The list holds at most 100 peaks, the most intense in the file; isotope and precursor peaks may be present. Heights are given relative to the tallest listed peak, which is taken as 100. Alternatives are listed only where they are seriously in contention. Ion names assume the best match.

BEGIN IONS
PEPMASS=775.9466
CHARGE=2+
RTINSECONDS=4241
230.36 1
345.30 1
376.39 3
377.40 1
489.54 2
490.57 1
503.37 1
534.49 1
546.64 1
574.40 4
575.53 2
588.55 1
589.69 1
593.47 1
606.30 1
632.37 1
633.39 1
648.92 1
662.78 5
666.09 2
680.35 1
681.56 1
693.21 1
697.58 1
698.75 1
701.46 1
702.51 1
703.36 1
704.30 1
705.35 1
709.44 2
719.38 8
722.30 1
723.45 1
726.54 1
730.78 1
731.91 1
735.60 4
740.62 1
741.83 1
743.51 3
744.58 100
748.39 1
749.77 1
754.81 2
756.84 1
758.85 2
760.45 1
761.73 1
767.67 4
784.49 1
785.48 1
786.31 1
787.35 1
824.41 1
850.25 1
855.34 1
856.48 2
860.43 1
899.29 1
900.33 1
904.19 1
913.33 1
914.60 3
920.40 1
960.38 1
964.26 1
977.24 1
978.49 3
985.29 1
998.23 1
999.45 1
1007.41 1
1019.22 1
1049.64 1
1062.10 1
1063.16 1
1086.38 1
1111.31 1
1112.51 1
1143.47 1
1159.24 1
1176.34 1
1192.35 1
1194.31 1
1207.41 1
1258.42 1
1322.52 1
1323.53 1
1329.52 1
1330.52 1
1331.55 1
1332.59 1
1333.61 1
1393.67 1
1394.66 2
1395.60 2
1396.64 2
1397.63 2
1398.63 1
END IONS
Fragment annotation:
mz,ion
376.39,y1 +K[+229.1629]
489.54,y2 +L
377.40,y1 isotope
490.57,y2 isotope
First choice: [+229.1629]-DGTEAM[+15.9949]LVLK[+229.1629]
Confidence: strong, 90%
Not ruled out: none close
Elemental formula: C62[13C]8H121N13[15N]2O21S
Theoretical neutral mass: 1549.8791 Da
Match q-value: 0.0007
Precursor neutral mass: 1549.879 Da
Order not fixed by the main ion series: D1-V8

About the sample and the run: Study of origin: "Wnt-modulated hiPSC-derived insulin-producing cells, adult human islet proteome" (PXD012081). Species: Homo sapiens. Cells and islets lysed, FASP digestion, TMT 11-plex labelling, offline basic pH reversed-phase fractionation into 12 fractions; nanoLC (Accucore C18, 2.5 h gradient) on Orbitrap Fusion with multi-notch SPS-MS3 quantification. Recorded for this sample: run type: fraction series; material: hiPSC-derived pancreatic endocrine cells and adult pancreatic islets (mixed in TMT pool); extract: basic pH reversed-phase peptide fraction. The protease here was trypsin. The instrument was Orbitrap Fusion, and the fragmentation method was CID. MS2 resolution: low (0.5 m/z tolerance).